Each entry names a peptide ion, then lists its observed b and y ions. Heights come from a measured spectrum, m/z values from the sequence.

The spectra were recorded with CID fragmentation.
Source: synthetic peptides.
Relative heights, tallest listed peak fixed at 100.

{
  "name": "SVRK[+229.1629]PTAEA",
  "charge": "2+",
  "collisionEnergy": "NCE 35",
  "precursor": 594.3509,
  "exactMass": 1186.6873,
  "masses": [187.108, 290.135, 343.209, 350.737, 391.182, 399.263, 423.250, 449.787, 485.306, 488.235, 501.301, 549.827, 550.835, 700.467, 845.493, 898.567, 969.604, 1001.594],
  "heights": [4.0, 1.0, 9.0, 23.0, 1.0, 6.0, 2.0, 13.0, 18.0, 18.0, 10.0, 100.0, 72.0, 4.0, 15.0, 1.0, 3.0, 3.0],
  "ann": ["b2", "y3", "b3", "b4^2", "y4", "b5^2", "y6^2", "b6^2", "b7^2", "y5", "y7^2", "b8^2", "y8^2", "b4", "y6", "b6", "b7", "y7"]
}

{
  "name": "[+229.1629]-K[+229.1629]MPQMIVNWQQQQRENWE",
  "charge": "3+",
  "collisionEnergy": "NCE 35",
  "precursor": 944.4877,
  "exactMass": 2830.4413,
  "masses": [334.140, 359.738, 472.294, 537.814, 559.255, 587.428, 594.356, 643.890, 700.912, 716.324, 718.469, 733.326, 773.345, 793.951, 815.521, 822.879, 857.980, 861.385, 879.421, 922.010, 986.039, 989.444, 1050.068, 1057.497, 1074.620, 1117.502, 1128.119, 1187.704, 1192.640, 1245.561, 1249.662, 1286.773, 1342.701, 1400.816, 1431.640, 1545.683, 1644.751],
  "heights": [1.0, 2.0, 12.0, 21.0, 1.0, 8.0, 19.0, 17.0, 16.0, 4.0, 5.0, 8.0, 2.0, 8.0, 9.0, 1.0, 100.0, 6.0, 2.0, 11.0, 8.0, 8.0, 9.0, 2.0, 3.0, 8.0, 11.0, 5.0, 12.0, 6.0, 26.0, 11.0, 2.0, 4.0, 4.0, 7.0, 3.0],
  "ann": ["y2", "b2^2", "b4^2", "b5^2", "y8^2", "b1", "b6^2", "b7^2", "b8^2", "y10^2", "b2", "y5", "y11^2", "b9^2", "b3", "y12^2", "b10^2", "y6", "y13^2", "b11^2", "b12^2", "y7", "b13^2", "y16^2", "b5", "y8", "b14^2", "b6", "b15^2", "y9", "b16^2", "b7", "b17^2", "b8", "y10", "y11", "y12"]
}

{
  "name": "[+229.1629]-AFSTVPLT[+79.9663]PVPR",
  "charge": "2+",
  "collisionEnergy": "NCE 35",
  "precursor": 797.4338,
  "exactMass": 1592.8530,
  "masses": [272.172, 301.207, 371.240, 430.225, 448.276, 468.293, 535.308, 636.355, 647.334, 649.307, 735.424, 762.391, 832.477, 859.444, 945.561, 958.512, 1059.560, 1126.575, 1146.592, 1293.660, 1322.696, 1419.749],
  "heights": [13.0, 6.0, 1.0, 1.0, 5.0, 100.0, 4.0, 11.0, 2.0, 2.0, 66.0, 6.0, 1.0, 29.0, 3.0, 3.0, 2.0, 1.0, 3.0, 3.0, 19.0, 2.0],
  "ann": ["y2", "b1", "y3", "y7^2", "b2", "y4", "b3", "b4", "y11^2", "y5", "b5", "y6", "b6", "y7", "b7", "y8", "y9", "b8", "y10", "y11", "b10", "b11"]
}

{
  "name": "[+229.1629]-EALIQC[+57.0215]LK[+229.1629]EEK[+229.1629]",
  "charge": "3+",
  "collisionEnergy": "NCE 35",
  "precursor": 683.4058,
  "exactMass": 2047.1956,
  "masses": [359.213, 376.276, 430.250, 496.313, 505.318, 543.334, 552.855, 632.870, 634.361, 656.418, 696.900, 707.928, 753.442, 772.450, 784.477, 809.984, 836.971, 845.502, 944.507, 991.619, 1057.591, 1104.703, 1264.734, 1392.792],
  "heights": [44.0, 50.0, 49.0, 40.0, 60.0, 72.0, 41.0, 47.0, 53.0, 52.0, 40.0, 66.0, 94.0, 95.0, 27.0, 63.0, 100.0, 95.0, 29.0, 20.0, 7.0, 7.0, 5.0, 4.0],
  "ann": ["b1", "y1", "b2", "y4^2", "y2", "b3", "y5^2", "y6^2", "y3", "b4", "y7^2", "b8^2", "y8^2", "b9^2", "b5", "y9^2", "b10^2", "y10^2", "b6", "y4", "b7", "y5", "y6", "y7"]
}

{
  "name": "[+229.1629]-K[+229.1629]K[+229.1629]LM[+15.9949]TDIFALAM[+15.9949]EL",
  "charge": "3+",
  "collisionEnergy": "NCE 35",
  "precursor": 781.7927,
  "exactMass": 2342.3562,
  "masses": [408.180, 479.217, 592.301, 663.338, 710.944, 767.486, 810.407, 841.020, 876.538, 923.491, 933.081, 968.599, 1042.117, 1106.638],
  "heights": [7.5, 3.8, 2.5, 2.5, 17.5, 6.2, 1.3, 17.5, 62.5, 2.5, 56.3, 100.0, 48.7, 5.0],
  "ann": ["y3", "y4", "y5", "y6", "b6^2", "b7^2", "y7", "b8^2", "b9^2", "y8", "b10^2", "b11^2", "b12^2", "b13^2"]
}

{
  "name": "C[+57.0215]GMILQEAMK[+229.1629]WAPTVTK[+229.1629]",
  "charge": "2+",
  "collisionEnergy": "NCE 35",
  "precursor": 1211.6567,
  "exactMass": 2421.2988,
  "masses": [376.276, 462.184, 477.323, 576.392, 677.440, 694.937, 696.356, 774.492, 789.396, 795.976, 824.914, 832.369, 845.529, 860.497, 873.441, 903.406, 924.526, 981.068, 1031.609, 1037.610, 1131.641, 1388.867, 1391.705, 1519.907, 1577.784, 1590.944, 1648.821, 1719.987, 1745.874, 1848.045, 1945.990],
  "heights": [21.0, 2.0, 12.0, 12.0, 5.0, 10.0, 4.0, 100.0, 2.0, 26.0, 4.0, 4.0, 52.0, 23.0, 2.0, 3.0, 12.0, 27.0, 48.0, 10.0, 8.0, 22.0, 30.0, 9.0, 14.0, 3.0, 23.0, 7.0, 4.0, 4.0, 3.0],
  "ann": ["y1", "b4", "y2", "y3", "y4", "y8^2", "b10^2", "y5", "b11^2", "y10^2", "b12^2", "b7", "y6", "y11^2", "b13^2", "b8", "y12^2", "y13^2", "y7", "y14^2", "y16^2", "y8", "b10", "y9", "b11", "y10", "b12", "y11", "b13", "y12", "b15"]
}

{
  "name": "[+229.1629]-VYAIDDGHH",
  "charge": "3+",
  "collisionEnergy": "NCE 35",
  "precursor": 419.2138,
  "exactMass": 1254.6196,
  "masses": [156.077, 175.582, 233.096, 290.609, 329.239, 347.151, 350.157, 382.670, 465.184, 492.302, 550.782, 563.339, 580.211, 676.423, 693.295, 791.450],
  "heights": [6.0, 3.0, 7.0, 26.0, 2.0, 25.0, 8.0, 2.0, 17.0, 14.0, 12.0, 100.0, 77.0, 13.0, 4.0, 4.0],
  "ann": ["y1", "y3^2", "y4^2", "y5^2", "b1", "y6^2", "y3", "y7^2", "y4", "b2", "b8^2", "b3", "y5", "b4", "y6", "b5"]
}

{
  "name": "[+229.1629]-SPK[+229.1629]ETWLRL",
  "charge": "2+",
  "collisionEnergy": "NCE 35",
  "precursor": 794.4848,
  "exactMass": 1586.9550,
  "masses": [288.203, 317.202, 344.711, 401.287, 414.255, 450.781, 501.305, 587.366, 594.345, 636.387, 650.887, 688.414, 728.937, 771.513, 817.457, 900.555, 1001.603, 1174.715, 1187.682, 1271.767, 1300.767],
  "heights": [5.0, 25.0, 1.0, 4.0, 1.0, 9.0, 10.0, 13.0, 25.0, 57.0, 28.0, 68.0, 100.0, 24.0, 8.0, 61.0, 10.0, 3.0, 8.0, 63.0, 13.0],
  "ann": ["y2", "b1", "y5^2", "y3", "b2", "b4^2", "b5^2", "y4", "b6^2", "y8^2", "b7^2", "y5", "b8^2", "b3", "y6", "b4", "b5", "y7", "b6", "y8", "b7"]
}

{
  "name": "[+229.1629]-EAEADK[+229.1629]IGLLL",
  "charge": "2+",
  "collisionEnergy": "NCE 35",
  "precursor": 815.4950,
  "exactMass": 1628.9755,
  "masses": [359.213, 430.250, 443.320, 528.376, 551.811, 559.292, 608.353, 630.330, 636.392, 693.406, 745.357, 749.948, 885.633, 1000.660, 1071.698, 1102.615, 1200.740, 1215.698, 1271.777, 1272.720],
  "heights": [5.0, 3.0, 1.0, 2.0, 15.0, 9.0, 24.0, 4.0, 27.0, 100.0, 43.0, 85.0, 31.0, 4.0, 7.0, 2.0, 3.0, 2.0, 6.0, 3.0],
  "ann": ["b1", "b2", "y6^2", "y5", "b6^2", "b3", "b7^2", "b4", "y10^2", "b9^2", "b5", "b10^2", "y6", "y7", "y8", "b6", "y9", "b7", "y10", "b8"]
}

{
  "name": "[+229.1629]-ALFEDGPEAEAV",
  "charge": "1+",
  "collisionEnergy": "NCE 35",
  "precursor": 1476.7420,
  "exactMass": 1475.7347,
  "masses": [414.291, 561.360, 690.402, 787.347, 805.429, 862.451, 959.504, 1063.458, 1088.546, 1159.583, 1288.626, 1359.663],
  "heights": [1.0, 7.0, 12.0, 2.0, 100.0, 11.0, 2.0, 1.0, 23.0, 26.0, 53.0, 36.0],
  "ann": ["b2", "b3", "b4", "y8", "b5", "b6", "b7", "y10", "b8", "b9", "b10", "b11"]
}

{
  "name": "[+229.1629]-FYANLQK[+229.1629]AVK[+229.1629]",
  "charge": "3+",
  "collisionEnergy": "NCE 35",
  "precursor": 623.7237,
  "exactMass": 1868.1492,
  "masses": [376.276, 377.239, 452.323, 475.344, 516.352, 540.302, 546.381, 572.895, 611.339, 629.916, 662.395, 665.435, 697.913, 725.382, 747.448, 838.466, 903.639, 966.525, 1031.698],
  "heights": [31.0, 23.0, 17.0, 17.0, 16.0, 15.0, 25.0, 14.0, 9.0, 6.0, 43.0, 20.0, 41.0, 15.0, 100.0, 11.0, 7.0, 7.0, 2.0],
  "ann": ["y1", "b1", "y4^2", "y2", "y5^2", "b2", "y3", "y6^2", "b3", "y7^2", "b7^2", "y8^2", "b8^2", "b4", "b9^2", "b5", "y4", "b6", "y5"]
}

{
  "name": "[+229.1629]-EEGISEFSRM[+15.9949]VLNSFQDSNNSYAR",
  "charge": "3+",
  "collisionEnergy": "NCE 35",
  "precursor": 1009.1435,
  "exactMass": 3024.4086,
  "masses": [811.369, 812.416, 869.438, 874.436, 959.447, 1076.497, 1108.031, 1108.536, 1269.588, 1402.598, 1426.156],
  "heights": [100.0, 22.2, 11.1, 22.2, 22.2, 55.6, 55.6, 55.6, 22.2, 22.2, 11.1],
  "ann": ["y7", "b12^2", "b13^2", "b6", "y16^2", "y18^2", "b17^2", "b8", "y22^2", "y12", "b23^2"]
}

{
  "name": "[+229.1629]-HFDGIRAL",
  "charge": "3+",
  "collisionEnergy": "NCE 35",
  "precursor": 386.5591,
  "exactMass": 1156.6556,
  "masses": [132.102, 184.118, 203.139, 257.652, 315.166, 322.690, 343.677, 359.240, 367.229, 396.224, 400.219, 472.324, 478.269, 513.788, 514.298, 529.346, 629.324, 644.373, 686.346, 791.441],
  "heights": [6.0, 8.0, 4.0, 10.0, 89.0, 2.0, 13.0, 25.0, 100.0, 5.0, 4.0, 9.0, 5.0, 21.0, 28.0, 81.0, 1.0, 34.0, 2.0, 3.0],
  "ann": ["y1", "b1^2", "y2", "b2^2", "b3^2", "y6^2", "b4^2", "y3", "b1", "y7^2", "b5^2", "y4", "b6^2", "b7^2", "b2", "y5", "b3", "y6", "b4", "y7"]
}

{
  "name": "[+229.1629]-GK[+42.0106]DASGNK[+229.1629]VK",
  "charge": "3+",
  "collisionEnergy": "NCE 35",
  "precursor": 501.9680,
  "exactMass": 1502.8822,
  "masses": [147.113, 229.152, 246.181, 286.666, 287.192, 302.223, 322.184, 359.245, 365.700, 387.755, 394.211, 431.271, 451.232, 457.297, 466.790, 524.303, 572.324, 603.439, 609.356, 629.861, 643.361, 679.396, 717.482, 730.393, 774.503, 787.415, 861.536, 901.458],
  "heights": [1.0, 1.0, 8.0, 5.0, 2.0, 2.0, 4.0, 5.0, 6.0, 8.0, 4.0, 9.0, 7.0, 13.0, 100.0, 2.0, 54.0, 8.0, 3.0, 63.0, 14.0, 43.0, 5.0, 6.0, 6.0, 5.0, 2.0, 2.0],
  "ann": ["y1", "b2^2", "y2", "b3^2", "b1", "y3^2", "b4^2", "y4^2", "b5^2", "y5^2", "b6^2", "y6^2", "b7^2", "b2", "y7^2", "y8^2", "b3", "y3", "y9^2", "b8^2", "b4", "b9^2", "y4", "b5", "y5", "b6", "y6", "b7"]
}